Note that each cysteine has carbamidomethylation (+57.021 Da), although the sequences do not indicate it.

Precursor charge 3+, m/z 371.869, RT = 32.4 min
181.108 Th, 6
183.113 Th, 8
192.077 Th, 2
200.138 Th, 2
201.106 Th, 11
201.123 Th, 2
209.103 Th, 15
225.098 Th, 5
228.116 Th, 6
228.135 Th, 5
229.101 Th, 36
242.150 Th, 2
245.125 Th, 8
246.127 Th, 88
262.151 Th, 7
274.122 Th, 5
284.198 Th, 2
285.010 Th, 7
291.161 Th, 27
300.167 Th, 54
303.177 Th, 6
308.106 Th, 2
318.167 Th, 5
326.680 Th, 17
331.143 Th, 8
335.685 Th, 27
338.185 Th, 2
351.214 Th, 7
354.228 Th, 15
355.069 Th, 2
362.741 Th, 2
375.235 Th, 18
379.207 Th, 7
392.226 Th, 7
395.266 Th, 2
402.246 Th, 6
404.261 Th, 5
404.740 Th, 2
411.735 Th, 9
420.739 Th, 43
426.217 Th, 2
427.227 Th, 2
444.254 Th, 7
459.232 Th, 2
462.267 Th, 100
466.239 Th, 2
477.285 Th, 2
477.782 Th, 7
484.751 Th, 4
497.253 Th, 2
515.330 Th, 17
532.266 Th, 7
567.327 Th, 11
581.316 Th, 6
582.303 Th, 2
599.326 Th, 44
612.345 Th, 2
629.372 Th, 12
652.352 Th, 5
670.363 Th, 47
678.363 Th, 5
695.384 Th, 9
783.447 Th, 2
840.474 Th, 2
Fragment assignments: 181.108 -> int. AH-CO | 183.113 -> int. SL-H2O | 201.123 -> int. SL | 209.103 -> int. AH | 225.098 -> int. HS | 242.150 -> int. GLA | 245.125 -> y2-NH3 | 246.127 -> a2 | 262.151 -> y2 | 274.122 -> b2 | 284.198 -> int. LGL | 291.161 -> y5-H2O++ | 300.167 -> y5++ | 326.680 -> y6-H2O++ | 331.143 -> b3 | 335.685 -> y6++ | 338.185 -> int. HSL | 375.235 -> y3 | 379.207 -> int. GLAH | 392.226 -> y7++ | 411.735 -> y8-H2O++ | 420.739 -> y8++ | 426.217 -> b4-H2O | 444.254 -> y4-H2O | 462.267 -> y4 | 477.285 -> y9++ | 497.253 -> b5-H2O | 581.316 -> y5-H2O | 582.303 -> y5-NH3 | 599.326 -> y5 | 652.352 -> y6-H2O | 670.363 -> y6 | 783.447 -> y7 | 840.474 -> y8
Proposed peptide: CLGLAHSLSR
Reliability: secure, 99%
Other contenders: none
Modified residues: only the fixed ones
Molecular formula: C46H80N16O14S
Explained intensity: 74%
Protein's organism: Homo sapiens
Residues whose order the peaks leave open: S9-R10

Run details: Sample species: Homo sapiens. Conditions of this sample: run type: fraction series; material: cell lysate tryptic digest; method: 2D SCX-RP UHPLC-MS/MS, short gradients; fraction: SCX 100 mM salt step. The method of fragmentation was HCD.